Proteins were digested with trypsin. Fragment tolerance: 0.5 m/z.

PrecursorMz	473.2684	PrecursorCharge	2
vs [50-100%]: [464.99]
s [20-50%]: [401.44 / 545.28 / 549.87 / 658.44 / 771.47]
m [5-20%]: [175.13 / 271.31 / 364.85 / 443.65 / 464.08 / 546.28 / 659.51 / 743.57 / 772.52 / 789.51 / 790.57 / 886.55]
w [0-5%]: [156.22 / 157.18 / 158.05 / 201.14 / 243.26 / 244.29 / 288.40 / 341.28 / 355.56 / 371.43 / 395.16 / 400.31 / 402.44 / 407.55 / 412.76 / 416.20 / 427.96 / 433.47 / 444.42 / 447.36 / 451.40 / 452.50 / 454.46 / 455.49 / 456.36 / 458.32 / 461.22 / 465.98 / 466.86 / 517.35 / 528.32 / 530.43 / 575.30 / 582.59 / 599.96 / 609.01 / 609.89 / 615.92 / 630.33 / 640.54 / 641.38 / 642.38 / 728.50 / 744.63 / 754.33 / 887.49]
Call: RMQELLR - 98%
PTMs: none
Elemental formula: C39H72N14O11S
Mass error: -0.3 ppm
Intensity explained: 40%
Bonds covered: 4 of 6
Precursor neutral mass: 944.522 Da
Order not fixed by the main ion series: M2-Q3
Marked peaks:
ion	m/z
y1	175.13
y3	401.44
y3+i	402.44
b3	416.20
parent-18^2	464.08
a4	517.35
b4-17	528.32
y4	530.43
b4	545.28
b4+i	546.28
y5 or b5	658.44
a6	743.57
b6	771.47
y6	789.51
y6+i	790.57